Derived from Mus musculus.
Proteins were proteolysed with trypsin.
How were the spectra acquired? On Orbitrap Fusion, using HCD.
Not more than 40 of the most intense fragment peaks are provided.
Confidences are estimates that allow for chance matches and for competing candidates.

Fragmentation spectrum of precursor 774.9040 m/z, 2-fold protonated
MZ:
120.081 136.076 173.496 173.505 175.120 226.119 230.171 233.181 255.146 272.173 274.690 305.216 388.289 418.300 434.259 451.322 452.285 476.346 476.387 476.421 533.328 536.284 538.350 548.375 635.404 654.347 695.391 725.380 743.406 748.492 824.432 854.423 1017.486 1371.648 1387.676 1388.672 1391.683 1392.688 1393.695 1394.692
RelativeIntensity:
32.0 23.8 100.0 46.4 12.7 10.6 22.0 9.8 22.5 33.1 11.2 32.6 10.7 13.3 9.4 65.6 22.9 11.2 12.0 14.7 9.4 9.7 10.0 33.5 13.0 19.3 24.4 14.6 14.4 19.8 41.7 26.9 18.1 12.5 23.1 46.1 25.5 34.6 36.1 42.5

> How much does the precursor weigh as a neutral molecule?
The calculation (m/z − 1.00728) × 2 returns 1547.793 Da.

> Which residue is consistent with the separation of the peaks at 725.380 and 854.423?
The peaks are 129.043 apart, matching glutamate (E) with residue mass 129.043.

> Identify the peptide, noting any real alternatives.
(tmtpro)-FSADEYFIPR 99%

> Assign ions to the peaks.
824.432,y6
272.173,y2
305.216,whole tag
120.081,immonium F
854.423,b5
695.391,y5
136.076,immonium Y
452.285,b1
255.146,y2-17
1017.486,b6
725.380,b4
175.120,y1

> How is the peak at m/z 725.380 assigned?
m/z 725.380 = b4; the first 4 residues (FSAD), charge 1+.